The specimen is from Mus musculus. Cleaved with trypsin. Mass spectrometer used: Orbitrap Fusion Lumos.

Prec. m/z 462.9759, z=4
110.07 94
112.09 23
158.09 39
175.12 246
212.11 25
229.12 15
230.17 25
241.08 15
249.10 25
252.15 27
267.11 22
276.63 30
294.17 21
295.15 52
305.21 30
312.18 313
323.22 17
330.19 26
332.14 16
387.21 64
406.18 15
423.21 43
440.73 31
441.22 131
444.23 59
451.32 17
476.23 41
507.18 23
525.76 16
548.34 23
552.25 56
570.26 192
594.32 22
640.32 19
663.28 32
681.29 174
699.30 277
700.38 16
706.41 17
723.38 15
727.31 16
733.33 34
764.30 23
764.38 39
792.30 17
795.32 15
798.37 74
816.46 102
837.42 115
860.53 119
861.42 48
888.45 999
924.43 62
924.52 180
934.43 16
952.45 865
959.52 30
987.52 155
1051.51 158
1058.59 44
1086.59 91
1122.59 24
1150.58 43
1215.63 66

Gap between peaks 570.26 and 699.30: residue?
The interval measures 129.04 and matches glutamate (E), residue mass 129.04.

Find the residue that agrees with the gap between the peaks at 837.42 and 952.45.
Peak-to-peak difference 115.03; matches aspartate (D), residue mass 115.03.

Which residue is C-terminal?
Arginine (R).

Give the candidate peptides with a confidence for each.
(tmtpro)-M(ox)RDNDVVEEEHR
Conf.: 99%

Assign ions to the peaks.
175.12 → y(1) +R
312.18 → y(2) +H
441.22 → y(3) +E
570.26 → y(4) +E
699.30 → y(5) +E
798.37 → y(6) +V
723.38 → b(3) +(tmtpro)-M(ox)RD
837.42 → b(4) +N
952.45 → b(5) +D
1051.51 → b(6) +V
1150.58 → b(7) +V
640.32 → b(8)++ +E
158.09 → y(1)-NH3
294.17 → y(2)-H2O
295.15 → y(2)-NH3
423.21 → y(3)-H2O
212.11 → y(3)-H2O++
552.25 → y(4)-H2O
276.63 → y(4)-H2O++
681.29 → y(5)-H2O
888.45 → b(5)-CH4SO
934.43 → b(5)-H2O
987.52 → b(6)-CH4SO
1086.59 → b(7)-CH4SO
1215.63 → b(8)-CH4SO
1122.59 → a(7)
229.12 → int VE
249.10 → int EH-H2O
267.11 → int EH
110.07 → imm(H)
112.09 → imm(R-NH3)
305.21 → intact tag